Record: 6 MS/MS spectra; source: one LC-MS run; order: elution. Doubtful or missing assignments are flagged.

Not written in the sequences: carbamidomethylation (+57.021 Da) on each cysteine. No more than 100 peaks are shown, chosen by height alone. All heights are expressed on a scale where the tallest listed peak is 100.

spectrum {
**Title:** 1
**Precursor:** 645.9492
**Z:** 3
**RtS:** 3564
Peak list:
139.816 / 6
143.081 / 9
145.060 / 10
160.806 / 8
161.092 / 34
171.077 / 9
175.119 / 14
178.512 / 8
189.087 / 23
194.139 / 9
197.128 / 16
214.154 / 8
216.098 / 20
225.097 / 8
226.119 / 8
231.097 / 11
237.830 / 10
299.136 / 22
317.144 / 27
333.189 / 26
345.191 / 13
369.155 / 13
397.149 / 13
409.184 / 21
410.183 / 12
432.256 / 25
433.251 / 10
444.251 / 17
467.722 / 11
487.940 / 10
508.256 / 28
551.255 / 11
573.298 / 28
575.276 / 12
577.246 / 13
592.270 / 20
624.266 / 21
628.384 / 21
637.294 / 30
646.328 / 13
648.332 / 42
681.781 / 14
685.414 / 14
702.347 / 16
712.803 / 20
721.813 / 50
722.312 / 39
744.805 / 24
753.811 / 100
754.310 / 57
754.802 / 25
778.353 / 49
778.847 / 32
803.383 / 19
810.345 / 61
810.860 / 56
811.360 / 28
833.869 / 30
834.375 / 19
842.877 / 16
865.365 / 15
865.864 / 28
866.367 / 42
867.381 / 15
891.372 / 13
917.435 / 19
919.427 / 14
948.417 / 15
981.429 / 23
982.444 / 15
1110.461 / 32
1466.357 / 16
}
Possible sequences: {"TSQLGSDHENTEEVSM(+15.99)R": "confident"}
Bond coverage: 11 of 16
Measured neutral mass: 1934.826 Da
Order not shown by the fragments: T1-S2, G5-S6, N10-E12, S15-M16
Fragment matches: 753.811 = y13++; 810.345 = y14++; 754.310 = y13++ isotope; 721.813 = y13-CH4SO++; 778.353 = y14-CH4SO++; 866.367 = y15-NH3++ isotope; 722.312 = y13-CH4SO++ isotope; 161.092 = a2+; 1110.461 = y9+; 637.294 = y5+; 865.864 = y15-NH3++; 508.256 = y4+; 573.298 = y5-CH4SO+; 317.144 = b3+; 744.805 = y13-H2O++; 189.087 = b2+; 981.429 = y8+; 299.136 = b3-H2O+; 624.266 = y10++; 409.184 = y3+; 592.270 = y10-CH4SO++; 803.383 = y7-CH4SO+; 917.435 = y8-CH4SO+; 865.365 = y15-H2O++; 681.781 = y11++; 175.119 = y1+; 577.246 = b11-NH3++; 171.077 = b2-H2O+

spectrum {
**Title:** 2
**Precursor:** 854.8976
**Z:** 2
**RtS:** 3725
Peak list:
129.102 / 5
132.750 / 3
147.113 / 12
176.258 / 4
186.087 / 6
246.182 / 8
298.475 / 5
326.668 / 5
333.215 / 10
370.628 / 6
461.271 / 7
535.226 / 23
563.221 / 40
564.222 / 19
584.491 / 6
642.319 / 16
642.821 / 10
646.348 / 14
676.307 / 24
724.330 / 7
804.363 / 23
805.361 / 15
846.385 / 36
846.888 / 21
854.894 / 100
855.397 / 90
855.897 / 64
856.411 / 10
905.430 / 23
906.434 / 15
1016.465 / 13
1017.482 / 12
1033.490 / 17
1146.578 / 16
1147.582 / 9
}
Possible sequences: {"(-17.03)-QEANHLQGSDGQQSVK": "confident"}
Bond coverage: 9 of 15
Measured neutral mass: 1707.781 Da
Order not shown by the fragments: Q1-N4, G8-D10, G11-Q12
Fragment matches: 854.894 = p++; 855.397 = p++ isotope; 855.897 = p++ 2nd isotope; 563.221 = b5+; 846.385 = p-NH3++; 676.307 = b6+; 804.363 = b7+; 905.430 = y9+; 535.226 = a5+; 846.888 = p-NH3++ isotope; 564.222 = b5+ isotope; 1033.490 = y10+; 642.319 = y12++; 1146.578 = y11+; 805.361 = b7+ isotope; 906.434 = y9+ isotope; 646.348 = y6+; 1016.465 = y10-NH3+; 147.113 = y1+; 642.821 = y12++ isotope; 333.215 = y3+; 1147.582 = y11+ isotope; 246.182 = y2+; 461.271 = y4+; 186.087 = internal AN; 129.102 = y1-H2O+

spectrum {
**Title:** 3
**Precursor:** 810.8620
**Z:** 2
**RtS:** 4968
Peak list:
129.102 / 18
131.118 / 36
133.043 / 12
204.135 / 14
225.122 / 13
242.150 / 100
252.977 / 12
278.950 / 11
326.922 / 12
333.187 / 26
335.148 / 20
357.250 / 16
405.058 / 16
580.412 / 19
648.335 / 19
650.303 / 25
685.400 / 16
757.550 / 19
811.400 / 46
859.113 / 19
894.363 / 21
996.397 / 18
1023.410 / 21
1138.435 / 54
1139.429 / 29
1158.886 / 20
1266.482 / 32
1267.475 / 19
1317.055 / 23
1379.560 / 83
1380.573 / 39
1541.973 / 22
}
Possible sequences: {"LQLQDEEDDSLCR": "confident"}
Bond coverage: 7 of 12
Measured neutral mass: 1619.709 Da
Order not shown by the fragments: L1-Q2, E7-D8, D9-L11, C12-R13
Fragment matches: 242.150 = b2+; 1379.560 = y11+; 1138.435 = y9+; 1380.573 = y11+ isotope; 1266.482 = y10+; 1139.429 = y9+ isotope; 650.303 = y5+; 1023.410 = y8+; 894.363 = y7+; 335.148 = y2+; 1267.475 = y10+ isotope; 225.122 = b2-NH3+; 133.043 = imm C(cam)

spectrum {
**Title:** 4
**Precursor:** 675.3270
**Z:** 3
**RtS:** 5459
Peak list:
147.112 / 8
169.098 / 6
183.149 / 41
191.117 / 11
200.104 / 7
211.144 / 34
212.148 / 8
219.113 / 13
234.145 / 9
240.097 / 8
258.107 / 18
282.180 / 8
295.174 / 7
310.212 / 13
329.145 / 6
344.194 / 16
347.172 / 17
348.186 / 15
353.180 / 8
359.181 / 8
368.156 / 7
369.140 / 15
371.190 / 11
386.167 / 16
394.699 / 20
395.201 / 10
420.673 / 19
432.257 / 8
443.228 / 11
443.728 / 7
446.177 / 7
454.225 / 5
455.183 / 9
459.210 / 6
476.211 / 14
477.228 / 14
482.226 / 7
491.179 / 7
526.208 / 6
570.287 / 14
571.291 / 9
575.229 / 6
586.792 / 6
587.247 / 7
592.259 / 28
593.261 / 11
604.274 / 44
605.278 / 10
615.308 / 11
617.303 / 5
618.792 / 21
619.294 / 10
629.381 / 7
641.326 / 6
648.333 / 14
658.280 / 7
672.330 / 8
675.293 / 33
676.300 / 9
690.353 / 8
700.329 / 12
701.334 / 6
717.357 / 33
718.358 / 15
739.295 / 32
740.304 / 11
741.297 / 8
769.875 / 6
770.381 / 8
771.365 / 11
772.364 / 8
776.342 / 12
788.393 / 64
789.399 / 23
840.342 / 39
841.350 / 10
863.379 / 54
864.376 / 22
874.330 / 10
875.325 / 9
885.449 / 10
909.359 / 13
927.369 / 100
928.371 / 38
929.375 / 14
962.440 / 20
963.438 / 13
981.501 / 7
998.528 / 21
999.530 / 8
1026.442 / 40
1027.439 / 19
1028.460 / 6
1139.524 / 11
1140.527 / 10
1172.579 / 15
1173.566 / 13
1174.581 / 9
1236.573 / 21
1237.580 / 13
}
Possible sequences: {"FAQEQIAPLVSTM(+15.99)DENSK": "confident"}
Bond coverage: 16 of 17
Measured neutral mass: 2022.959 Da
Order not shown by the fragments: F1-A2
Fragment matches: 927.369 = y8+; 788.393 = b7+; 863.379 = y8-CH4SO+; 604.274 = b5+; 183.149 = internal PL-CO; 1026.442 = y9+; 840.342 = y7+; 928.371 = y8+ isotope; 211.144 = internal PL; 717.357 = b6+; 675.293 = y6-CH4SO+; 739.295 = y6+; 592.259 = y5+; 789.399 = b7+ isotope; 864.376 = y8-CH4SO+ isotope; 1236.573 = y11+; 998.528 = b9+; 618.792 = y11++; 962.440 = y9-CH4SO+; 1027.439 = y9+ isotope; 420.673 = y7++; 258.107 = internal QE; 347.172 = b3+; 386.167 = internal QEQ; 348.186 = y3+; 1172.579 = y11-CH4SO+; 718.358 = b6+ isotope; 476.211 = b4+; 929.375 = y8+ 2nd isotope; 477.228 = y4+; 1237.580 = y11+ isotope; 909.359 = y8-H2O+; 310.212 = internal PLV; 963.438 = y9-CH4SO+ isotope; 219.113 = b2+; 700.329 = b6-NH3+; 776.342 = y7-CH4SO+; 1139.524 = y10+; 593.261 = y5+ isotope; 191.117 = a2+; 371.190 = internal EQI; 740.304 = y6+ isotope; 771.365 = b7-NH3+; 605.278 = b5+ isotope; 841.350 = y7+ isotope; 619.294 = y11++ isotope; 1140.527 = y10+ isotope; 885.449 = b8+; 234.145 = y2+; 455.183 = y8-H2O++; 676.300 = y6-CH4SO+ isotope; 999.530 = b9+ isotope; 147.112 = y1+; 772.364 = b7-NH3+ isotope; 282.180 = internal IAP; 353.180 = internal EQI-H2O; 212.148 = internal PL isotope; 240.097 = internal QE-H2O; 770.381 = b7-H2O+; 981.501 = b9-NH3+; 368.156 = internal QEQ-H2O; 200.104 = internal AQ; 587.247 = b5-NH3+; 701.334 = b6-NH3+ isotope; 329.145 = internal AQE; 169.098 = internal AP; 586.792 = y11-CH4SO++; 575.229 = y5-NH3+

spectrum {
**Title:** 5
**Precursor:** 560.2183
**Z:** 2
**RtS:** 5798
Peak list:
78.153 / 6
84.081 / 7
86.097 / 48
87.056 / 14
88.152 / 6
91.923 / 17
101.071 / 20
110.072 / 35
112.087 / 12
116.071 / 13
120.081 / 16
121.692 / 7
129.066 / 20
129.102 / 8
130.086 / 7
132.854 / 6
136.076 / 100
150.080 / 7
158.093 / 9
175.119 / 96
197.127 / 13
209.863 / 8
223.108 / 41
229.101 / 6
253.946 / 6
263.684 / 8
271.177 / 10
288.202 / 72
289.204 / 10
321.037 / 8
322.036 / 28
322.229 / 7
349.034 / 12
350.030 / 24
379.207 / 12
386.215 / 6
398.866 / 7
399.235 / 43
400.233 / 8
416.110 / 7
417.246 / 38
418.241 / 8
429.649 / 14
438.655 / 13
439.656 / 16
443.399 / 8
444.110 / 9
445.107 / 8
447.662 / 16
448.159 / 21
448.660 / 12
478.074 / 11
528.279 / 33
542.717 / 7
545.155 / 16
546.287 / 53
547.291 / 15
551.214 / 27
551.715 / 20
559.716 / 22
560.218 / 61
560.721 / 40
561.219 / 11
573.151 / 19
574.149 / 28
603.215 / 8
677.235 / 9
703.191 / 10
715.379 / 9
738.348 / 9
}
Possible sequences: no reliable match
Measured neutral mass: 1118.422 Da

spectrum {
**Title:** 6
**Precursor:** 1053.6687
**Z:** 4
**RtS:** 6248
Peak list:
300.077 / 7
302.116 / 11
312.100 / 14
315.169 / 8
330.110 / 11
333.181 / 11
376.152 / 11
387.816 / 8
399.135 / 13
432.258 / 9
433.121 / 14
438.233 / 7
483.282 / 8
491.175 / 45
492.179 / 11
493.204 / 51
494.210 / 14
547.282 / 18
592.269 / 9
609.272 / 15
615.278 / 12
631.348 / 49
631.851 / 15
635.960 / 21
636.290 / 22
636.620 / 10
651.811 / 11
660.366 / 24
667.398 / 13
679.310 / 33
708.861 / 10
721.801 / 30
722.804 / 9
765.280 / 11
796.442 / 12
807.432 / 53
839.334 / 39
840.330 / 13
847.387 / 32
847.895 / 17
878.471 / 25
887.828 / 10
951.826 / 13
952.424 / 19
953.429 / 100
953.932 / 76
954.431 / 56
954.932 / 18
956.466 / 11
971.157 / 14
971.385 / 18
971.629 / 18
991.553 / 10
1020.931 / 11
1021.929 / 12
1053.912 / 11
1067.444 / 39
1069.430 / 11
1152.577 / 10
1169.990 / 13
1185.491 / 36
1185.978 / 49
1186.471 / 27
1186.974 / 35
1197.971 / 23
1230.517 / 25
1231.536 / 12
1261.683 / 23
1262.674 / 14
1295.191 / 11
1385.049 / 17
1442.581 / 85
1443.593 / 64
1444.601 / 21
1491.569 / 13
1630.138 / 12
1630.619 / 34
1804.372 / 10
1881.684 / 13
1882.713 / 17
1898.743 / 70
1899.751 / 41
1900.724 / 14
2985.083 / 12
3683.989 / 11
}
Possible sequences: no reliable match
Measured neutral mass: 4210.646 Da

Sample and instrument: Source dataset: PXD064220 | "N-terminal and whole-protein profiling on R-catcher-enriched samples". Species: Homo sapiens. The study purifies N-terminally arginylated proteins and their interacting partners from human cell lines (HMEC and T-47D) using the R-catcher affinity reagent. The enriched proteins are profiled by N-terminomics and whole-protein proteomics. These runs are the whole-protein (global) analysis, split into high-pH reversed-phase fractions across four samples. Recorded for this sample: material: cell line lysate, R-catcher-enriched proteins; treatment: R-catcher pull-down (N-terminal arginylation binder); extract: whole-protein tryptic digest, high-pH RPLC fractionated; fraction: high-pH fraction 05. Proteolysis was carried out with trypsin. Mass spectrometer: Q Exactive. Fragmentation method: HCD.